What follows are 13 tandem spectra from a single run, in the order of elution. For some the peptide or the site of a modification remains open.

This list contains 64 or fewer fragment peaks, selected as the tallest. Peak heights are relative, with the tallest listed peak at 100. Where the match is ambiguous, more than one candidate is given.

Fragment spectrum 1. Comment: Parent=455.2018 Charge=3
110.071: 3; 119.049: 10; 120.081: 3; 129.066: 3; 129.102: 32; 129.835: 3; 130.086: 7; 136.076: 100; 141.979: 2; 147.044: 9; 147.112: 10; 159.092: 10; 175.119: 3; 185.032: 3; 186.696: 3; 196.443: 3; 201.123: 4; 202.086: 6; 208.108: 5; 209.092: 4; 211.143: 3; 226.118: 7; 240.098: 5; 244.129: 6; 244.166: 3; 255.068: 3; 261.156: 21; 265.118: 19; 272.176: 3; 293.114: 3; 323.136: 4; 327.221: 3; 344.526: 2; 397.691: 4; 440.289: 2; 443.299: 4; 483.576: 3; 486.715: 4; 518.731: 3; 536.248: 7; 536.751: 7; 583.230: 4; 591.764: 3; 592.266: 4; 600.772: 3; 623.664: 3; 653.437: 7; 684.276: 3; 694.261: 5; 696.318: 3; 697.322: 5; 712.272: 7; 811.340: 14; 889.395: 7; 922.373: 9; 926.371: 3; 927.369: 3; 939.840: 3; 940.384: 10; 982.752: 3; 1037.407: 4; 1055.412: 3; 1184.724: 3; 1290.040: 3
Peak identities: 147.112 -> y1; 261.156 -> y2; 486.715 -> y7^2+; 536.248 -> y8^2+; 600.772 -> y9^2+; 293.114 -> b2; 129.102 -> y1-H2O; 130.086 -> y1-NH3; 244.129 -> y2-NH3; 591.764 -> y9-H2O^2+; 265.118 -> a2; 583.230 -> internal VEH(cam)C(cam); 110.071 -> imm(H); 136.076 -> imm(Y); 536.751 -> y8^2+ isotope
Proposed peptide: YEVEH(cam)C(cam)LDNK
Match confidence: toss-up, 40%
Other candidates: YEVEHC(cam)LD(cam)NK - long shot, 20%; YEVE(cam)HC(cam)LDNK - long shot, 15%

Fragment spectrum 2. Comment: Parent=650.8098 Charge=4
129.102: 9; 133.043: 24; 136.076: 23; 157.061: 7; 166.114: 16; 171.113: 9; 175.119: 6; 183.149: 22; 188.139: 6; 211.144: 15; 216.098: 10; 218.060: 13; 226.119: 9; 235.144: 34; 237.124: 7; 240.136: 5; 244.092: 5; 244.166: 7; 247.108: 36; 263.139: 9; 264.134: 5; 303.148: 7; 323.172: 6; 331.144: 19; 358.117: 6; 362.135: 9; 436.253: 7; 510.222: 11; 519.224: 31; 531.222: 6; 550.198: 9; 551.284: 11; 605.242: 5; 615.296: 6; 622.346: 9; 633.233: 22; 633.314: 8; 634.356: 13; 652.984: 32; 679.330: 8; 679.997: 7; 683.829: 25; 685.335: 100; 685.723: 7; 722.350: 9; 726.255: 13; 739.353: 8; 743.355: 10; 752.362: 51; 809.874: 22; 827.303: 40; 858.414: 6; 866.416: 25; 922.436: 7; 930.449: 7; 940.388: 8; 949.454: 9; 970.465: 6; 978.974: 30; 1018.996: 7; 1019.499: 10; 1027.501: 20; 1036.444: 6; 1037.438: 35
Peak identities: 175.119 -> y1; 166.114 -> y2^2+; 683.829 -> y13^2+; 752.362 -> y14^2+; 809.874 -> y15^2+; 866.416 -> y16^2+; 930.449 -> y17^2+; 978.974 -> y18^2+; 652.984 -> y18^3+; 1027.501 -> y19^2+; 685.335 -> y19^3+; 171.113 -> b2; 331.144 -> b3; 743.355 -> y14-H2O^2+; 970.465 -> y18-NH3^2+; 303.148 -> a3; 216.098 -> internal SQ; 218.060 -> internal GC(cam); 226.119 -> internal QP; 323.172 -> internal QPP; 436.253 -> internal PPQI; 551.284 -> internal PPQID; 133.043 -> imm(C(cam))
Proposed peptide: IGC(cam)SQPPQIDHGTISSSSSAEERR isolated at M+1
Match confidence: very likely, 90%
Other candidates: none
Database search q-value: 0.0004

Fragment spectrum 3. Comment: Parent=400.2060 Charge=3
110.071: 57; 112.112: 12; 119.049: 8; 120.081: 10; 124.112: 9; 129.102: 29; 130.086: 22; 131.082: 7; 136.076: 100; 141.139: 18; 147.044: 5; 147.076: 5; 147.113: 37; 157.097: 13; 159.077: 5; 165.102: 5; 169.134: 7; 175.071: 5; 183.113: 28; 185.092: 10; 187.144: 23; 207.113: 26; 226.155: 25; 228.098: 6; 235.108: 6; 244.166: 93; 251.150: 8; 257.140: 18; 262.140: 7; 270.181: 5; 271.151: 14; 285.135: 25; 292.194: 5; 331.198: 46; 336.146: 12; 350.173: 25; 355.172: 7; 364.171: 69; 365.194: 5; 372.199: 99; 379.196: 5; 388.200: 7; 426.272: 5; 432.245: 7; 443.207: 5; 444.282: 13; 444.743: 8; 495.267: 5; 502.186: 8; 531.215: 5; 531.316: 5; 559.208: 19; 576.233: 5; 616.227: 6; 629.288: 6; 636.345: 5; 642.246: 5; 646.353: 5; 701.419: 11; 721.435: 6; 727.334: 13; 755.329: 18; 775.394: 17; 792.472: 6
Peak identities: 147.113 -> y1; 244.166 -> y2; 331.198 -> y3; 444.282 -> y4; 285.135 -> b2; 502.186 -> b4; 559.208 -> b5; 642.246 -> b6; 755.329 -> b7; 129.102 -> y1-H2O; 130.086 -> y1-NH3; 226.155 -> y2-H2O; 157.097 -> y3-H2O^2+; 426.272 -> y4-H2O; 270.181 -> y5-H2O^2+; 257.140 -> a2; 531.215 -> a5; 727.334 -> a7; 110.071 -> imm(H); 120.081 -> imm(F)
Proposed peptide: HFC(cam)GGT(-h2o)LISPK
Match confidence: very likely, 85%
Other candidates: none
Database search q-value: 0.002

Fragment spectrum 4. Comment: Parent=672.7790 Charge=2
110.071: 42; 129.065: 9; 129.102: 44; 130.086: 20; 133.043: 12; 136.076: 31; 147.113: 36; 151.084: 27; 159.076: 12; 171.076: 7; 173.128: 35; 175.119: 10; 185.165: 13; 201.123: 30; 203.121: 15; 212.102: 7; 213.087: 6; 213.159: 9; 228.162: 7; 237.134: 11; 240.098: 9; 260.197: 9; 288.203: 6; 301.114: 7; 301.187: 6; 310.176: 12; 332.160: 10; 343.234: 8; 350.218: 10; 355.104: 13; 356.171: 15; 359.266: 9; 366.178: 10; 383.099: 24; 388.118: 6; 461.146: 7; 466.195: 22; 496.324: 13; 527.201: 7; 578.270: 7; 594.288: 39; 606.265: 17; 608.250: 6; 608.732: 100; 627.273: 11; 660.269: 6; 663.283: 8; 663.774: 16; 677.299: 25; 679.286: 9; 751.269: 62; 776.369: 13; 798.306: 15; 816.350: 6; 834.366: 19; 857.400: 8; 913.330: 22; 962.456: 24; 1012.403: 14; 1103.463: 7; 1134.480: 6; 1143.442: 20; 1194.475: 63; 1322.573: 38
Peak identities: 175.119 -> y1; 798.306 -> y6; 913.330 -> y7; 1012.403 -> y8; 1143.442 -> y9; 201.123 -> b2; 332.160 -> b3; 173.128 -> a2; 663.283 -> p-H2O^2+; 663.774 -> p-NH3^2+; 133.043 -> imm(C(cam))
Proposed peptide: TVMVDAC(cam)MTC(cam)R isolated at M+1
Match confidence: likely, 65%
Other candidates: none

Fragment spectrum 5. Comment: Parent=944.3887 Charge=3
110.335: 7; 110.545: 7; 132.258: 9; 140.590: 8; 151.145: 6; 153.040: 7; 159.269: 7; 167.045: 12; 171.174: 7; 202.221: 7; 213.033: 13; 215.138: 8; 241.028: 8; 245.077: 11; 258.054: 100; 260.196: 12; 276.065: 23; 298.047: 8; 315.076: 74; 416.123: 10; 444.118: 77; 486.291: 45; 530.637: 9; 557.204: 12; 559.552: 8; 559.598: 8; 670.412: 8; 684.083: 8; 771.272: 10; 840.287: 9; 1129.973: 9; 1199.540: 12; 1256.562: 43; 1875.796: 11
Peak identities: 260.196 -> y2; 486.291 -> y4; 1199.540 -> y10; 1256.562 -> y11; 258.054 -> b2; 315.076 -> b3; 444.118 -> b4; 557.204 -> b5; 241.028 -> b2-NH3; 298.047 -> b3-NH3; 416.123 -> a4; 215.138 -> internal IT; 245.077 -> internal ED; 276.065 -> internal DC(cam)
Proposed peptide: C(cam)N(-nh3)GELDC(cam)ITGEDEVGC(cam)EETGHPEIK
Match confidence: toss-up, 40%
Other candidates: none

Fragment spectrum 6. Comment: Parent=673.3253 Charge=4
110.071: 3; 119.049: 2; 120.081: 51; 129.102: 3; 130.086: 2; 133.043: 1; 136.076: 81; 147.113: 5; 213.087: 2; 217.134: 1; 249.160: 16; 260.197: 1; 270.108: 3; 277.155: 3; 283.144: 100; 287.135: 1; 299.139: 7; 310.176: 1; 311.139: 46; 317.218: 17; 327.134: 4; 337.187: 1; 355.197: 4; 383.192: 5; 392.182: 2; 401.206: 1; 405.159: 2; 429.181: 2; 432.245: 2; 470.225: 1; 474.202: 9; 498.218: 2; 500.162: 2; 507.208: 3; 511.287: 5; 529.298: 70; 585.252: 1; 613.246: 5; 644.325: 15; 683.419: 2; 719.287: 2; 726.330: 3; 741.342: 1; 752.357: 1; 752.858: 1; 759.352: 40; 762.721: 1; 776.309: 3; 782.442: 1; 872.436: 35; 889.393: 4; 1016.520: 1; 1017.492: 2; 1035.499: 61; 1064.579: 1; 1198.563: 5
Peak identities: 147.113 -> y1; 310.176 -> y2; 782.442 -> y6; 1064.579 -> y9; 762.721 -> y20^3+; 405.159 -> b3; 129.102 -> y1-H2O; 130.086 -> y1-NH3; 889.393 -> b16-NH3^2+; 133.043 -> a1; 110.071 -> imm(H); 120.081 -> imm(F); 136.076 -> imm(Y)
Proposed peptide: C(cam)PFPSRPDN(deam)GFVNHPANPVLYYK
Match confidence: toss-up, 45%
Other candidates: C(cam)PFPSRPDNGFVN(deam)HPANPVLYYK - long shot, 10%

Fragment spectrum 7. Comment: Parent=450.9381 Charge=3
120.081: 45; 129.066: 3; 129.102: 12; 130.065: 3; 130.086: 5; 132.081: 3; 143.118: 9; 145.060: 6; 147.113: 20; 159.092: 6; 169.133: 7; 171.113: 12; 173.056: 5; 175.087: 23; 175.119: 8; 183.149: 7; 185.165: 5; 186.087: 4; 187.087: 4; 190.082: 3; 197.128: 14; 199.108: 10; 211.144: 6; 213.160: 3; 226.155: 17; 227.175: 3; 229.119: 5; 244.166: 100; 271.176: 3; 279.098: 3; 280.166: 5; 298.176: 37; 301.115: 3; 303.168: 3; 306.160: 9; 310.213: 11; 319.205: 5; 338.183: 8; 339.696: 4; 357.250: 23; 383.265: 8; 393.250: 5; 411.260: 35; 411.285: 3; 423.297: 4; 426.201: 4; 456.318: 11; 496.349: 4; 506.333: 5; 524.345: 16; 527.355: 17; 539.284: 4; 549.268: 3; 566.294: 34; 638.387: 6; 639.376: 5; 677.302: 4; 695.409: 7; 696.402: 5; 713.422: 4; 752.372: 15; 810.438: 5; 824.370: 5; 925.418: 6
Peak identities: 147.113 -> y1; 244.166 -> y2; 357.250 -> y3; 456.318 -> y4; 527.355 -> y5; 199.108 -> b2; 298.176 -> b3; 411.260 -> b4; 524.345 -> b5; 639.376 -> b6; 129.102 -> y1-H2O; 130.086 -> y1-NH3; 226.155 -> y2-H2O; 638.387 -> y6-NH3; 695.409 -> y7-NH3; 810.438 -> y8-NH3; 280.166 -> b3-H2O; 393.250 -> b4-H2O; 506.333 -> b5-H2O; 171.113 -> a2; 383.265 -> a4; 496.349 -> a5; 145.060 -> internal N(deam)G-CO; 169.133 -> internal PV-CO; 173.056 -> internal N(deam)G; 183.149 -> internal LP-CO; 185.165 -> internal VI-CO; 186.087 -> internal GQ; 197.128 -> internal PV; 211.144 -> internal LP; 213.160 -> internal VI; 227.175 -> internal IL; 229.119 -> internal LN(deam); 301.115 -> internal N(deam)GQ; 310.213 -> internal PVI; 423.297 -> internal PVIL
Proposed peptide: TPVILN(deam)GQAVLPK
Match confidence: likely, 70%
Other candidates: TPVILNGQ(deam)AVLPK - long shot, 25%

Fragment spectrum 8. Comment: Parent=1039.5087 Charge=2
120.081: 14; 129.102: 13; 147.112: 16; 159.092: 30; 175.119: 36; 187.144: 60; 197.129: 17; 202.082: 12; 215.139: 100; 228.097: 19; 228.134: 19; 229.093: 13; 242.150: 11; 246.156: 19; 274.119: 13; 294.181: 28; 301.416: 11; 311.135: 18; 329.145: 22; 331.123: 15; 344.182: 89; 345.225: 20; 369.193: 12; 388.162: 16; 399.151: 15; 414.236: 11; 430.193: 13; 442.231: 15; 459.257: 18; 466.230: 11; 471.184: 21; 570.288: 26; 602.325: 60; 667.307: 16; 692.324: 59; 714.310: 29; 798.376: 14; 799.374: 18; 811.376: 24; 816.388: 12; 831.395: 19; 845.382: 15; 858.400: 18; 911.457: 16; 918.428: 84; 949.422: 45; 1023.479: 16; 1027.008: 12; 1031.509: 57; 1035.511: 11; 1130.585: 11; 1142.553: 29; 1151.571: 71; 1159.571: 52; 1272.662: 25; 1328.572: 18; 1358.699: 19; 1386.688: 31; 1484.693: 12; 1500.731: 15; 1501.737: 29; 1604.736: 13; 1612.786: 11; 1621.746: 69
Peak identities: 147.112 -> y1; 294.181 -> y2; 466.230 -> y4; 692.324 -> y6; 1621.746 -> y15; 811.376 -> y15^2+; 215.139 -> b2; 344.182 -> b3; 949.422 -> b9; 1386.688 -> b13; 1612.786 -> b15; 129.102 -> y1-H2O; 197.129 -> b2-H2O; 187.144 -> a2; 1358.699 -> a13; 399.151 -> internal PEGD; 120.081 -> imm(F)
Proposed peptide: TLEIPGNSDPNIIPEGDFK with a sodium ion in place of a proton (+21.982 Da) (unlocalised)
Match confidence: toss-up, 40%
Other candidates: none

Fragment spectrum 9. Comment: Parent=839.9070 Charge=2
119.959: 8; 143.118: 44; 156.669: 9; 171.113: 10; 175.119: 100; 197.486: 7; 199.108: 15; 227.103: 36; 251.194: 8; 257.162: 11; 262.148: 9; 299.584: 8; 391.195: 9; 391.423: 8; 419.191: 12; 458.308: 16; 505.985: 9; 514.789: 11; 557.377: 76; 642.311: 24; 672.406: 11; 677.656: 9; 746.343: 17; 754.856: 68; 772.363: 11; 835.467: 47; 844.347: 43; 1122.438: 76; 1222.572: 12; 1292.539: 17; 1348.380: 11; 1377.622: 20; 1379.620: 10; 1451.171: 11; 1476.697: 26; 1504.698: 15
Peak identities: 175.119 -> y1; 458.308 -> y4; 557.377 -> y5; 672.406 -> y6; 835.467 -> y7; 754.856 -> y12^2+; 171.113 -> b2; 419.191 -> b4; 844.347 -> b7; 1122.438 -> b9; 1292.539 -> b11; 1504.698 -> b13; 257.162 -> y2-NH3; 746.343 -> y12-NH3^2+; 143.118 -> a2; 391.195 -> a4; 1476.697 -> a13
Proposed peptide: GIPEFYDYDVALVR plus a sodium ion in place of a proton (+21.982 Da), site not determined
Match confidence: very likely, 90%
Other candidates: none

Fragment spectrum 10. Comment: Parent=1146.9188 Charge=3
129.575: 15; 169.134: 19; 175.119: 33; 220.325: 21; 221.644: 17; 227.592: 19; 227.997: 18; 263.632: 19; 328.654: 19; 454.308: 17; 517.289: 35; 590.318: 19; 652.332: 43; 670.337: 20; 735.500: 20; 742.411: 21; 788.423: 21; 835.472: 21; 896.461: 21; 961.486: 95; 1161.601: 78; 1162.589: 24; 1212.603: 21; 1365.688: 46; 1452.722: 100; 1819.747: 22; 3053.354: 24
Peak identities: 175.119 -> y1; 517.289 -> y4; 961.486 -> y9; 1161.601 -> y11; 1365.688 -> y13; 1452.722 -> y14; 670.337 -> b7; 652.332 -> b7-H2O
Proposed peptide: ESGPSLVKPSQTLSLTC(cam)TVSGFSLSSNGVGWVR isolated at M+1
Match confidence: toss-up, 60%
Other candidates: none

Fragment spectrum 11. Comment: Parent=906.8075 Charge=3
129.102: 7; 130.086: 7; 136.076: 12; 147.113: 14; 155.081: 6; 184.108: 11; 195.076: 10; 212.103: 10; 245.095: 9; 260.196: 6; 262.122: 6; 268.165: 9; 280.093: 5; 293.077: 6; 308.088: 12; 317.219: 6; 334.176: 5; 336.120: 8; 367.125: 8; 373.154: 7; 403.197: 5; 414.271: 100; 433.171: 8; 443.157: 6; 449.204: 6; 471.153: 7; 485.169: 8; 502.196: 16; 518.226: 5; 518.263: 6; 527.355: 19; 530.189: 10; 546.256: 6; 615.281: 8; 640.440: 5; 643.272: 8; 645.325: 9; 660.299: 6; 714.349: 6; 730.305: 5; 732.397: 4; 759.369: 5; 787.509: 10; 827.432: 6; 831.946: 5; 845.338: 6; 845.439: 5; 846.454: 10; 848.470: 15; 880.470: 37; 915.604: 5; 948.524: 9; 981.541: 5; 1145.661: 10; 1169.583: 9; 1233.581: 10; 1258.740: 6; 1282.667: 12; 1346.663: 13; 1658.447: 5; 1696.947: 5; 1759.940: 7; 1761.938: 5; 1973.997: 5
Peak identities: 147.113 -> y1; 260.196 -> y2; 317.219 -> y3; 414.271 -> y4; 527.355 -> y5; 640.440 -> y6; 787.509 -> y7; 915.604 -> y8; 1145.661 -> y10; 1258.740 -> y11; 831.946 -> y14^2+; 1759.940 -> y15; 880.470 -> y15^2+; 212.103 -> b2; 660.299 -> b6; 759.369 -> b7; 129.102 -> y1-H2O; 130.086 -> y1-NH3; 848.470 -> y15-CH4SO^2+; 195.076 -> b2-NH3; 367.125 -> b4-NH3; 530.189 -> b5-NH3; 643.272 -> b6-NH3; 184.108 -> a2; 155.081 -> internal PG; 245.095 -> internal PM(ox); 268.165 -> internal IPG; 334.176 -> internal GYL; 336.120 -> internal N(deam)GY; 373.154 -> internal PM(ox)Q; 433.171 -> internal PN(deam)GY; 449.204 -> internal N(deam)GYL; 502.196 -> internal PM(ox)QE; 518.226 -> internal M(ox)QEL; 546.256 -> internal PN(deam)GYL; 615.281 -> internal PM(ox)QEL; 645.325 -> internal PN(deam)GYLV; 730.305 -> internal PM(ox)QELD; 136.076 -> imm(Y)
Proposed peptide: NPN(deam)GYLVSIPM(ox)QELDDKFIIPGLK
Match confidence: very likely, 95%
Other candidates: none
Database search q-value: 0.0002

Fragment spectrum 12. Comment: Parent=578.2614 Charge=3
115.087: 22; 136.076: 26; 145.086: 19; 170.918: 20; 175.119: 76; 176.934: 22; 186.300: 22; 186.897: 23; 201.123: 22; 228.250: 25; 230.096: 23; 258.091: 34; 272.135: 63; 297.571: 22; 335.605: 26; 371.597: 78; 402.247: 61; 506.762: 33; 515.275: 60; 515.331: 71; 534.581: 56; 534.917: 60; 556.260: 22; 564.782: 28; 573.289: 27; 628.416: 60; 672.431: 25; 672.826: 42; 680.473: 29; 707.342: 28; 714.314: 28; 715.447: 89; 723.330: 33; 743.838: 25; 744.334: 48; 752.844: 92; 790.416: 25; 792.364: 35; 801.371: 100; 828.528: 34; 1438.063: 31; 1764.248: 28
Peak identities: 175.119 -> y1; 145.086 -> y2^2+; 402.247 -> y3; 515.331 -> y4; 628.416 -> y5; 715.447 -> y6; 828.528 -> y7; 672.826 -> y11^2+; 752.844 -> y12^2+; 801.371 -> y13^2+; 534.581 -> y13^3+; 272.135 -> y2-NH3; 743.838 -> y12-H2O^2+; 744.334 -> y12-NH3^2+; 792.364 -> y13-H2O^2+; 201.123 -> internal LS; 230.096 -> internal PC(cam)-CO; 258.091 -> internal PC(cam); 136.076 -> imm(Y); 534.917 -> y13^3+ isotope
Proposed peptide: MPC(cam)AEDYLSLILNR with a calcium ion in place of two protons (+37.947 Da) (unlocalised)
Match confidence: very likely, 90%
Other candidates: none

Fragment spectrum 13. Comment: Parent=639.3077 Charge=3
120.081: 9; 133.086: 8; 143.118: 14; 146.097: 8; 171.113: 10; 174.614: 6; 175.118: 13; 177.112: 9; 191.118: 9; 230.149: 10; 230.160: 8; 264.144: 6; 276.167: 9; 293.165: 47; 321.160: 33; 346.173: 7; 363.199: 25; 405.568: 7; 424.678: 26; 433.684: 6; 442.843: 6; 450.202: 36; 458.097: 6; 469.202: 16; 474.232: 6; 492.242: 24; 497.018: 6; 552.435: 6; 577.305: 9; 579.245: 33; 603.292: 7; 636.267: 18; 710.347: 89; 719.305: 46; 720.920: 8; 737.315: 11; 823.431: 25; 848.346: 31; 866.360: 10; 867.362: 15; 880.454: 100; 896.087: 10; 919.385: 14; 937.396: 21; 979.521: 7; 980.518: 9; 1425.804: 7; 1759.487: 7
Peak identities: 175.118 -> y1; 276.167 -> y2; 363.199 -> y3; 492.242 -> y4; 710.347 -> y6; 823.431 -> y7; 880.454 -> y8; 979.521 -> y9; 321.160 -> b2; 450.202 -> b3; 579.245 -> b4; 636.267 -> b5; 737.315 -> b6; 866.360 -> b7; 937.396 -> b8; 346.173 -> y3-NH3; 474.232 -> y4-H2O; 719.305 -> b6-H2O; 848.346 -> b7-H2O; 919.385 -> b8-H2O; 146.097 -> a1; 293.165 -> a2; 143.118 -> internal AV-CO; 171.113 -> internal AV; 120.081 -> imm(F)
Proposed peptide: (+26)-FFEEGTEAVGLAFESTR
Match confidence: likely, 80%
Other candidates: none

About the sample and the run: Protein digestion was performed with trypsin. Acquired on Q Exactive.